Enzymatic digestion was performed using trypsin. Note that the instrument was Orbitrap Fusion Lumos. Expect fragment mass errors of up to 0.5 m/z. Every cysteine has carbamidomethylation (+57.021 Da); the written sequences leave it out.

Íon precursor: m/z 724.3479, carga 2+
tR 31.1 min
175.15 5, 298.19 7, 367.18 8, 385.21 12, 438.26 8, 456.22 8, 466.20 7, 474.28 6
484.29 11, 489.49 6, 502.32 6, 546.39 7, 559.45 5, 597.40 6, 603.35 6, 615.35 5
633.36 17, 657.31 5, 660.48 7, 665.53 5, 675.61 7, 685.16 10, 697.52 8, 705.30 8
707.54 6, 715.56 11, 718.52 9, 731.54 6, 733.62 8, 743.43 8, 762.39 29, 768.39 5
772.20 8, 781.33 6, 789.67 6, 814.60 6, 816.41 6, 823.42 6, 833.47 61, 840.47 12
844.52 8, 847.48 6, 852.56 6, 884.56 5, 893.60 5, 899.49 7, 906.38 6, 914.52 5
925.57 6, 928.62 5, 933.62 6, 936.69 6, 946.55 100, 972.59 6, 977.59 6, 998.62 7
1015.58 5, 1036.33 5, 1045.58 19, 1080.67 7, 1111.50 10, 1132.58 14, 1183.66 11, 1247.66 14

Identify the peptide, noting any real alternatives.
EADSVLAESIEER
Match confidence: very high

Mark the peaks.
175.15 (y1); 546.39 (y4); 633.36 (y5); 762.39 (y6); 833.47 (y7); 946.55 (y8); 1045.58 (y9); 1132.58 (y10); 1247.66 (y11); 502.32 (b5); 1015.58 (b10); 816.41 (y7-NH3); 298.19 (b3-H2O); 385.21 (b4-H2O); 484.29 (b5-H2O); 597.40 (b6-H2O); 884.56 (b9-H2O); 474.28 (a5); 715.56 (precursor-H2O²⁺)